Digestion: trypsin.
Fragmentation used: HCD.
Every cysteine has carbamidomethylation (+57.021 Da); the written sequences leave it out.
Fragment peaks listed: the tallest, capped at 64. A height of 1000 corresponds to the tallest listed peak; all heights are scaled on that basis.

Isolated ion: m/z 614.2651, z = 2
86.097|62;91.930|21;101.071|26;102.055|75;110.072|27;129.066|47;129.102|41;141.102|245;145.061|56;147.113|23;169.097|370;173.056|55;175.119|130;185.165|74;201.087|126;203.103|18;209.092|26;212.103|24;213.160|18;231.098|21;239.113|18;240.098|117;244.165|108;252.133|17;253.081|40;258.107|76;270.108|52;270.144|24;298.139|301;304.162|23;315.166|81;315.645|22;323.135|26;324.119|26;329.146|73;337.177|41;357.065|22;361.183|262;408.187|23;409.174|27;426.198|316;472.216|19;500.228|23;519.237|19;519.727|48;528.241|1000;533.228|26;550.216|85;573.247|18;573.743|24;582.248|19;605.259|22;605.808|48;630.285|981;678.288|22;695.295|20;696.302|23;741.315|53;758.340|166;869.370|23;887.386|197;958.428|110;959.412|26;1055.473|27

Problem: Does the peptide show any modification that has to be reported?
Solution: Yes. Modification list: carbamylation on the N-terminus.

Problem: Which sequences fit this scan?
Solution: [+43.0058]-EPAEQPGDGER
Confidence: confident, 99%
Alternatives: nothing close

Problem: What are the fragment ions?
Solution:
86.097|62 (none);91.930|21 (none);101.071|26 (immonium Q);102.055|75 (immonium E);110.072|27 (none);129.066|47 (none);129.102|41 (none);141.102|245 (int PA-CO);145.061|56 (a1);147.113|23 (none);169.097|370 (int PA);173.056|55 (b1);175.119|130 (y1);185.165|74 (none);201.087|126 (int AE);203.103|18 (none);209.092|26 (none);212.103|24 (none);213.160|18 (none);231.098|21 (none);239.113|18 (none);240.098|117 (int EQ-H2O);244.165|108 (none);252.133|17 (none);253.081|40 (none);258.107|76 (int EQ);270.108|52 (b2);270.144|24 (none);298.139|301 (int PAE);304.162|23 (y2);315.166|81 (none);315.645|22 (y6++);323.135|26 (b3-H2O);324.119|26 (none);329.146|73 (int AEQ);337.177|41 (none);357.065|22 (none);361.183|262 (y3);408.187|23 (none);409.174|27 (none);426.198|316 (int PAEQ);472.216|19 (none);500.228|23 (none);519.237|19 (y10-H2O++);519.727|48 (y10-NH3++);528.241|1000 (y10++);533.228|26 (y5);550.216|85 (none);573.247|18 (none);573.743|24 (none);582.248|19 (none);605.259|22 (p-H2O++);605.808|48 (none);630.285|981 (y6);678.288|22 (none);695.295|20 (b6);696.302|23 (none);741.315|53 (y7-NH3);758.340|166 (y7);869.370|23 (y8-H2O);887.386|197 (y8);958.428|110 (y9);959.412|26 (none);1055.473|27 (y10)

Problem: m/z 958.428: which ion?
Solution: m/z 958.428 is labelled y9, which refers to the last 9 residues (AEQPGDGER), charge 1+.

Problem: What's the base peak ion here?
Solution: The peak at m/z 528.241 comes from y10++, that is, the last 10 residues (PAEQPGDGER), charge 2+.

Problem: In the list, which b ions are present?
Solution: b1, b2 and b6.